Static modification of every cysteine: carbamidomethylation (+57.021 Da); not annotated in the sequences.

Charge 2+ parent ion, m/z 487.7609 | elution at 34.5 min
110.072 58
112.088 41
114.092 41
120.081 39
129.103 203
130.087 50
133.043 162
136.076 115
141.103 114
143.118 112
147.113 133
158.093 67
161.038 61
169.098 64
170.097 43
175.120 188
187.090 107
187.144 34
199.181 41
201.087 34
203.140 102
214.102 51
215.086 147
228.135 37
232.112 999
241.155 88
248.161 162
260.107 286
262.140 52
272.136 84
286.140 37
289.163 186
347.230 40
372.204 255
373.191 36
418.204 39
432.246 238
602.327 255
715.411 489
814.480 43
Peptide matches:
* CVLLAENR (0.99)
Molecular formula: C40H71N13O13S; Calculated mass: 973.5015 Da; Bonds covered: 6 of 7; Protein: Plasminogen (PLG, A0A9L0SQ87); Position in protein: 140-147; Order not fixed by the main ion series: L4-A5
Peak assignments: {"175.120": "y1 +R", "289.163": "y2 +N", "418.204": "y3 +E", "602.327": "y5 +LA", "715.411": "y6 +L", "814.480": "y7 +V", "260.107": "b2 +CV", "373.191": "b3 +L", "158.093": "y1-NH3", "272.136": "y2-NH3", "133.043": "a1", "232.112": "a2", "201.087": "int. AE", "112.088": "R-NH3 immonium"}

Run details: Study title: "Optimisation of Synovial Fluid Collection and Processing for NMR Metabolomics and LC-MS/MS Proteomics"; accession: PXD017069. Material from Equus caballus was analysed. Hyaluronidase treatment, centrifugation and filtration; optional ProteoMiner enrichment; RapiGest, DTT/iodoacetamide, optional Lys-C then trypsin digestion; nanoLC C18 (30-90 min gradient) on Q Exactive HF, positive-mode data-dependent top-10 HCD. The sample: material: synovial fluid; digestion: Lys-C then trypsin. Digestion protease: trypsin.